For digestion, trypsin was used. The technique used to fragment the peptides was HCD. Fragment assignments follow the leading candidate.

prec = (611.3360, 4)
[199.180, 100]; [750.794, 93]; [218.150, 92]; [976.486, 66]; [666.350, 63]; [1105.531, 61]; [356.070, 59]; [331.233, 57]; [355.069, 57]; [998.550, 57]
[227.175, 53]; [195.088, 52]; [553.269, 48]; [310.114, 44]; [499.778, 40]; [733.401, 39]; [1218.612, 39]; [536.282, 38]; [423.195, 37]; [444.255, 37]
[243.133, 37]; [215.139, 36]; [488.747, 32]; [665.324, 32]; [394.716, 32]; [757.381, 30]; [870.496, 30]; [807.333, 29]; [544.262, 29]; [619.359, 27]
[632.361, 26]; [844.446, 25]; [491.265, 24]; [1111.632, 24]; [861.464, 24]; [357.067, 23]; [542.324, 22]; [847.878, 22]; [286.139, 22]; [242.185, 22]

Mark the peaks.
y2 at 218.150, y3 at 331.233, y5 at 619.359, y6 at 733.401, y7 at 861.464, y8 at 976.486, y8++ at 488.747, y9 at 1105.531, y9++ at 553.269, y10 at 1218.612, y11++ at 666.350, b2 at 242.185, b7 at 870.496, b8 at 998.550, b8++ at 499.778, b9 at 1111.632, y9-H2O++ at 544.262, b8-NH3++ at 491.265, internal II-CO at 199.180, internal LE-CO at 215.139, internal II at 227.175, internal LE at 243.133

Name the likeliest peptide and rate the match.
LKKLEEEQIILEDQNC[+57.0215]KLAK (confidence 0.99)

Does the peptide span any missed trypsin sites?
3, C-terminal to K2, K3 and K17.

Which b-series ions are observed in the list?
b2, b7, b8 and b9.